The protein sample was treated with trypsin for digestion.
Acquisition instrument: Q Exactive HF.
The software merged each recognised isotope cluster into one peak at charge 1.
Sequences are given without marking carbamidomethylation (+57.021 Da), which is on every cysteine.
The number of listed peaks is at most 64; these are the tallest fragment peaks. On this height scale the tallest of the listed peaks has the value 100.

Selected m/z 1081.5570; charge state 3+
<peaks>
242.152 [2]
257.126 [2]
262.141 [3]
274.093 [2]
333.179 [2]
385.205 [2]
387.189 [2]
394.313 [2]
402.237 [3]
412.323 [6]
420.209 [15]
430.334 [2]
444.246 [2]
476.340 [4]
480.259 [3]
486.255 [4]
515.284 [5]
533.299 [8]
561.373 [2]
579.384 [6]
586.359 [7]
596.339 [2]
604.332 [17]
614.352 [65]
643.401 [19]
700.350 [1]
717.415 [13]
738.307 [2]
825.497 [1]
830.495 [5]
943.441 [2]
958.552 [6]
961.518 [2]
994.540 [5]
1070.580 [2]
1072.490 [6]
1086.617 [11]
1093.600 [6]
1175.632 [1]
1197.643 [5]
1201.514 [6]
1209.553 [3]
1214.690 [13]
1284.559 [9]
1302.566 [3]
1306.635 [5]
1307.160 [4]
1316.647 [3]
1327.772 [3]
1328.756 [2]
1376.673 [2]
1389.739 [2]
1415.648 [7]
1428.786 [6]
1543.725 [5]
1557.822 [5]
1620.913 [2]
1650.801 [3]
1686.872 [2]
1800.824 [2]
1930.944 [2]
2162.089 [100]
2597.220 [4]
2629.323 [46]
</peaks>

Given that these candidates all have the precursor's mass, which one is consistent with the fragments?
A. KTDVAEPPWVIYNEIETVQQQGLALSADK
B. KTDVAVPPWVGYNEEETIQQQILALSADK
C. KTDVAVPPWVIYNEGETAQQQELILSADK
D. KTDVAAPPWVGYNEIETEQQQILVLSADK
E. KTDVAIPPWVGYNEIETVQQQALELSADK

Select B (KTDVAVPPWVGYNEEETIQQQILALSADK).

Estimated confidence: firm
Annotation: 242.152 = internal IQ | 257.126 = internal QQ | 262.141 = y2 | 333.179 = y3 | 387.189 = internal TDVA | 420.209 = y4 | 444.246 = b4 | 480.259 = internal VPPW | 515.284 = b5 | 533.299 = y5 | 586.359 = a6 | 596.339 = b6-H2O | 604.332 = y6 | 614.352 = b6 | 700.350 = internal PPWVGY | 717.415 = y7 | 830.495 = y8 | 958.552 = y9 | 994.540 = b9 | 1086.617 = y10 | 1093.600 = b10 | 1197.643 = y11-NH3 | 1214.690 = y11 | 1306.635 = y23-NH3(2+) | 1327.772 = y12 | 1428.786 = y13 | 1557.822 = y14 | 1686.872 = y15 | 2629.323 = y23